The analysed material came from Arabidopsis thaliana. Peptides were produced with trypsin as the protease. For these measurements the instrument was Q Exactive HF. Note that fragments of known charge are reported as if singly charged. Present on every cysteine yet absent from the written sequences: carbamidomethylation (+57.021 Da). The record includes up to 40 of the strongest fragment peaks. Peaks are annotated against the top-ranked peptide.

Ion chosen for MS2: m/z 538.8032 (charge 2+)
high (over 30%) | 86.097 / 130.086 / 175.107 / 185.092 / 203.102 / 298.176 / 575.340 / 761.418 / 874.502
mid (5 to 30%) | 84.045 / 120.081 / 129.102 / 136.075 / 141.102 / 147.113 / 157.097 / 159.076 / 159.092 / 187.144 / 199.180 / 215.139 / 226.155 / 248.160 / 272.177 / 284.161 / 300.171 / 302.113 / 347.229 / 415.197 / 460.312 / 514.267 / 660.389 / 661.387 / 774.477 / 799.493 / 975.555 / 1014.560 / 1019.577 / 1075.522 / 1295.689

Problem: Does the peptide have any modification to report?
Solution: Nope.

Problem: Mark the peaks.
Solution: y1 +K 147.113, y2 +T 248.160, y3 +V 347.229, y4 +I 460.312, y5 +D 575.340, y6 +W 761.418, y7 +L 874.502, y8 +T 975.555, b2 +TT 203.102, y1-18 129.102, y1-17 130.086, b2-18 185.092, b3-18 298.176, a2 175.107, int. TL-28 187.144, int. TL 215.139, int. LW-28 272.177, int. LW 300.171, int. WD 302.113, int. LWD 415.197, int. WDIV 514.267, imm. L/I 86.097, imm. W 159.092

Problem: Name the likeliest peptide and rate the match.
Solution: TTLWDIVTK [0.99]

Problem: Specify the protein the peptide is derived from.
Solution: Equilibrative nucleotide transporter 1 (ENT1, Q8VXY7), residues 288 to 296 (shared; other genes: 1).